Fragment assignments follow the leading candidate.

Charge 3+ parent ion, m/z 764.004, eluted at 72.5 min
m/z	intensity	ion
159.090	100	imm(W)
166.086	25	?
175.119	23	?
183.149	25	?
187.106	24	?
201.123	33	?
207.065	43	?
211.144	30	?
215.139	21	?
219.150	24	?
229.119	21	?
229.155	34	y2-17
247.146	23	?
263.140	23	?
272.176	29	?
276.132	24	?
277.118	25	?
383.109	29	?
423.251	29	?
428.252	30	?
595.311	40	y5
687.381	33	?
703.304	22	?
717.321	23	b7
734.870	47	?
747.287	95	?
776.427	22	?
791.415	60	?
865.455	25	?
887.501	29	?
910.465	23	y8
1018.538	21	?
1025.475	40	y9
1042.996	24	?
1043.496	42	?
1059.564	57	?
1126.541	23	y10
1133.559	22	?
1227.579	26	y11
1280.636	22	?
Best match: SADGSWLWC(cam)TTDDTVYDAVK
Assignment confidence: 90%
Other possibilities: none
Explained intensity: 23%
Bond coverage: 6 of 19
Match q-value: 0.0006
Order taken from the database: S1-L7, W8-C9, D13-V15, Y16-K20

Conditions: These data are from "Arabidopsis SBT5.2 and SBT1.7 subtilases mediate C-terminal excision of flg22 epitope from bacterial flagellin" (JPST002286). The study sought Arabidopsis apoplastic proteases that cleave bacterial flagellin at the C-terminus of the flg22 epitope. Proteins secreted into submerged culture medium were separated by native two-dimensional electrophoresis, active gel pieces were found with a fluorescence-quenching substrate and identified by in-gel digestion proteomics. Flagellin digests made with medium from wild-type and subtilase mutant plants were compared, and the leaf apoplast proteome was compared with the submerged culture medium proteome. Sample conditions: organism: Arabidopsis thaliana; strain: Columbia; material: leaf apoplastic fluid; genotype: wild type; extract: Lys-C/trypsin digest. Peptides were generated by digestion with trypsin. Note that the data were acquired on Q Exactive with HCD fragmentation.